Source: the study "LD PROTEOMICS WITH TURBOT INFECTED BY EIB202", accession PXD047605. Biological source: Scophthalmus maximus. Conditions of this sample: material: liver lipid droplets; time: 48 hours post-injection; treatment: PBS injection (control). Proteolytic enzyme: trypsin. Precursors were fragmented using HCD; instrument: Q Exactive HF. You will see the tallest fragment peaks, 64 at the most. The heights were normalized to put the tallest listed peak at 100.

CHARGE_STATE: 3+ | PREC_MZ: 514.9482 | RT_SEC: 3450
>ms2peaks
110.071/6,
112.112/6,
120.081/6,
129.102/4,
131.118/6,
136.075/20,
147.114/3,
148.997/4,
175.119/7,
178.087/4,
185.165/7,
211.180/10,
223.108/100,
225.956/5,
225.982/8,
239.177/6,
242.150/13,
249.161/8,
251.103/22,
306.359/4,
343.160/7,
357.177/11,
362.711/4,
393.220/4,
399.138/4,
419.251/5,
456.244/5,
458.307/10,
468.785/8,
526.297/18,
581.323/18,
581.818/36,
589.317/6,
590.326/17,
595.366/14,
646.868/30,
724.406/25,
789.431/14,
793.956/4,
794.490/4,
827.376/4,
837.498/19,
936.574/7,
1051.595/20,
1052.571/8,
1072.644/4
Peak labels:
175.119	y1
458.307	y4
595.366	y5
724.406	y6
362.711	y6^2+
837.498	y7
419.251	y7^2+
936.574	y8
468.785	y8^2+
1051.595	y9
526.297	y9^2+
590.326	y10^2+
646.868	y11^2+
251.103	b2
581.323	y10-18^2+
581.818	y10-17^2+
223.108	a2
242.150	int. LQ
343.160	int. QDV
357.177	int. LQD
456.244	int. LQDV
110.071	H immonium
136.075	Y immonium
Putative peptide: SYLQDVIEHGIIR 0.99
Calculated mass: 1541.8202 Da; Error: +1.7 ppm; Cleavages seen: 9 of 12; Measured neutral mass: 1541.823 Da; Cleavage: one end was not made by the enzyme